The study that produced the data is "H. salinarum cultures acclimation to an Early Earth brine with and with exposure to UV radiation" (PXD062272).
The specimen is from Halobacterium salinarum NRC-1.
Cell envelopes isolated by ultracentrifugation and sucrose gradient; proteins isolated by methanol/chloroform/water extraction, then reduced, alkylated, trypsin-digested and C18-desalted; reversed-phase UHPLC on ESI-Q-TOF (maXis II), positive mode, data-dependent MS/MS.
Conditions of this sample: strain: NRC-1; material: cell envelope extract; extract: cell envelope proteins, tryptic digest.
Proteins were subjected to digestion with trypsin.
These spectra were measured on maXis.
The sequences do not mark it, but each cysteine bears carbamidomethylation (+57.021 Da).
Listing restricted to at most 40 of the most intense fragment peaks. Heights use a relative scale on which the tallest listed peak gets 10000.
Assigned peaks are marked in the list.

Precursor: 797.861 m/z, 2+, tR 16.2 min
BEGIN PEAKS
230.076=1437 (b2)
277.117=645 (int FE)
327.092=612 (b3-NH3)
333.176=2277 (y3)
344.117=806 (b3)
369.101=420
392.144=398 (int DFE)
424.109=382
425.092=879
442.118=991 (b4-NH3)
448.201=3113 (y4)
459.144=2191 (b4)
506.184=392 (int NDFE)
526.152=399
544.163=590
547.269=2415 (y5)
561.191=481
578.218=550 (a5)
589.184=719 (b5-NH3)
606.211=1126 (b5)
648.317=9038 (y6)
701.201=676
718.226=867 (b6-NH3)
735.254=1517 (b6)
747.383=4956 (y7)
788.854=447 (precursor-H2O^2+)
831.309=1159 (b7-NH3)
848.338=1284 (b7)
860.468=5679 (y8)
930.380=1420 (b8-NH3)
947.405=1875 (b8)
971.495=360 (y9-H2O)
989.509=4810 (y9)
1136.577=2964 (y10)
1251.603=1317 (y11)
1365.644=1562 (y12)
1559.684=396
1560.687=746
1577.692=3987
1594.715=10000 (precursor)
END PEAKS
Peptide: DNNDFELVTVDGEK 99%
Chemical formula: C67H103N17O28
Calculated monoisotopic mass: 1593.7158 Da
Cleavages seen: 10 of 13
From protein: Cell surface glycoprotein (csg, P0DME1)